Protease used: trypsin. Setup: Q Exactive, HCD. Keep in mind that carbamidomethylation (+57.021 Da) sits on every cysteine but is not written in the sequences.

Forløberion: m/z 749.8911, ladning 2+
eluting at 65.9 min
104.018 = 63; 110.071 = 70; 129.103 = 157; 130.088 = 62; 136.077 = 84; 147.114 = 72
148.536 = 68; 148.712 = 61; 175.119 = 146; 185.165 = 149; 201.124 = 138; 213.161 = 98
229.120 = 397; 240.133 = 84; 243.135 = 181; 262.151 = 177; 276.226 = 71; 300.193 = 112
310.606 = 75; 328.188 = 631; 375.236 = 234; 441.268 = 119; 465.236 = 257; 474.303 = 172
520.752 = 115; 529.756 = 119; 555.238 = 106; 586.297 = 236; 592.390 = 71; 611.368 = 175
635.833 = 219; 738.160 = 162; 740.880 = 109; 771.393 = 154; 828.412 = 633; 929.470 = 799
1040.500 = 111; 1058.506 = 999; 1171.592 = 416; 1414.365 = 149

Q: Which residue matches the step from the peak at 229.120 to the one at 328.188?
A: The step is 99.068; valine (V) has residue mass 99.068 and matches it.

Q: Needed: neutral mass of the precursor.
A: 1497.768 Da, the result of (m/z minus 1.00728) times 2.

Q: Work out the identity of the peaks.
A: 175.119 (y1 +R) | 262.151 (y2 +S) | 375.236 (y3 +L) | 474.303 (y4 +V) | 611.368 (y5 +H) | 771.393 (y6 +C) | 828.412 (y7 +G) | 929.470 (y8 +T) | 465.236 (y8 2+) | 1058.506 (y9 +E) | 529.756 (y9 2+) | 1171.592 (y10 +L) | 586.297 (y10 2+) | 635.833 (y11 2+ +V) | 229.120 (b2 +LD) | 328.188 (b3 +V) | 441.268 (b4 +L) | 1040.500 (y9-H2O) | 520.752 (y9-H2O 2+) | 201.124 (a2) | 300.193 (a3) | 740.880 (p-H2O 2+) | 185.165 (int VL-CO) | 213.161 (int VL) | 243.135 (int LE) | 110.071 (imm H)

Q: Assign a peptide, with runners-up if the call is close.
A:
1) LDVLETGCHVLSR (very high, 99%)

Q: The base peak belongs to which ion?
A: For m/z 1058.506, the assignment is y9: the last 9 residues (ETGCHVLSR), charge 1+.

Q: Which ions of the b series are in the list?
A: b2, b3 and b4.

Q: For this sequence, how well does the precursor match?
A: The error is +4.5 ppm relative to the theoretical m/z of 749.8878.